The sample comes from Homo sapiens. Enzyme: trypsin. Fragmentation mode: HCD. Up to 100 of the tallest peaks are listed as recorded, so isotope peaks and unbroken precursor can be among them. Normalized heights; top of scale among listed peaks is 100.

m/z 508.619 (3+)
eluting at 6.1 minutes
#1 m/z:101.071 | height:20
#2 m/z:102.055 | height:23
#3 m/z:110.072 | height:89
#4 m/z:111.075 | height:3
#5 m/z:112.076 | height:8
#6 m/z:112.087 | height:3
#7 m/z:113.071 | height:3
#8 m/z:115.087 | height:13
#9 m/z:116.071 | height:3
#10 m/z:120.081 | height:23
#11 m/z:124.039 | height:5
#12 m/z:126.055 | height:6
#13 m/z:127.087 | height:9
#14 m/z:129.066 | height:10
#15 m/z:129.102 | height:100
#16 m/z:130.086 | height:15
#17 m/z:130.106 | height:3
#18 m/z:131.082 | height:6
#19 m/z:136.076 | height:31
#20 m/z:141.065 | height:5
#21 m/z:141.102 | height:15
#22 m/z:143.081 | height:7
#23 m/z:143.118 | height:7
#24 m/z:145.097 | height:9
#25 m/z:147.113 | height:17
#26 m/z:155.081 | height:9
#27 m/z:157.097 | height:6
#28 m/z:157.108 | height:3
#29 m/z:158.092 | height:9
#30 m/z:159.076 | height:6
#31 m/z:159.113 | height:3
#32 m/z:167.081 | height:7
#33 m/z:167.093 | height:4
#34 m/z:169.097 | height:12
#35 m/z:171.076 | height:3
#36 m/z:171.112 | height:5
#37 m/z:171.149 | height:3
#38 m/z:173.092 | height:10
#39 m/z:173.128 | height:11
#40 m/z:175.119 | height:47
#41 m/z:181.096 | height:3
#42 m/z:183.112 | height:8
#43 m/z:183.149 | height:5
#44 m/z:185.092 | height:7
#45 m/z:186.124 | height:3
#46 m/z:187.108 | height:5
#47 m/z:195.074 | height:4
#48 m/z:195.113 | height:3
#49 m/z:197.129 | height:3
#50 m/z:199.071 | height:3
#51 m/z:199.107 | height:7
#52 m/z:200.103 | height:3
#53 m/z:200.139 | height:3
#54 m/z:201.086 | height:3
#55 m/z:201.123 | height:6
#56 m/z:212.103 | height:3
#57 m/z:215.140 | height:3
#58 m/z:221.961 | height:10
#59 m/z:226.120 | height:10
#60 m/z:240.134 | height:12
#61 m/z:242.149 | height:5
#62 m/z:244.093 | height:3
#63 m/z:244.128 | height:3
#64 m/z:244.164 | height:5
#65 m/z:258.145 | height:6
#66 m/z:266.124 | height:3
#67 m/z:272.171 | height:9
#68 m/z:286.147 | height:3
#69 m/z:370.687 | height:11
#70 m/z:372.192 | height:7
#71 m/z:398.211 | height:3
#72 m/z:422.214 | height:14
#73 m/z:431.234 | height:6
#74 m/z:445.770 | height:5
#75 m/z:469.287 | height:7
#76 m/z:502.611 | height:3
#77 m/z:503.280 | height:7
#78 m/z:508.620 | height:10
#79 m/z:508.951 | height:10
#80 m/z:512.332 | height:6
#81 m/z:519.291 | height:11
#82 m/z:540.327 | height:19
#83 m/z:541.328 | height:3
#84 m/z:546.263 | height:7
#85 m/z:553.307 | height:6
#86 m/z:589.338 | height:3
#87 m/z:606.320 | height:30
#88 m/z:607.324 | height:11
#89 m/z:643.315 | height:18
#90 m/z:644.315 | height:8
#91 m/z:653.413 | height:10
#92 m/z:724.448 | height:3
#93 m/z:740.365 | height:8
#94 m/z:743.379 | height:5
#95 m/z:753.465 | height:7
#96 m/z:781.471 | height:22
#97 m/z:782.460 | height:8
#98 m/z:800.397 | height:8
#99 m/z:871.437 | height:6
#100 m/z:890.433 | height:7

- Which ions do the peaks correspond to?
  175.12	y1+
519.29	y5+
606.32	y6+
743.38	y7+
372.19	y7++
800.40	y8+
871.44	y9+
469.29	b4+
540.33	b5+
653.41	b6+
724.45	b7+
781.47	b8+
503.28	b10++
157.11	y1-H2O+
158.09	y1-NH3+
127.09	b2-NH3++
512.33	a5+
502.61	parent-H2O+++
508.62	parent+++
240.13	SGL-H2O internal
242.15	LAG internal
258.15	SGL internal
266.12	AGH internal
101.07	immonium Q
110.07	immonium H
112.09	immonium R-NH3
111.08	immonium H iso1
508.95	parent+++ iso1
541.33	b5+ iso1
607.32	y6+ iso1

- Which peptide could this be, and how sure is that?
    RLAQALAGHSSSGLR [high]

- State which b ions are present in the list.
  b4, b5, b6, b7, b8 and b10.

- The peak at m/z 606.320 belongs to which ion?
  The peak at m/z 606.320 comes from y6+, that is, the last 6 residues (SSSGLR), charge 1+.

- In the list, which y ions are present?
  y1, y5, y6, y7, y8 and y9.

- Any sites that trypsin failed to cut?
  1, on the C-terminal side of R1.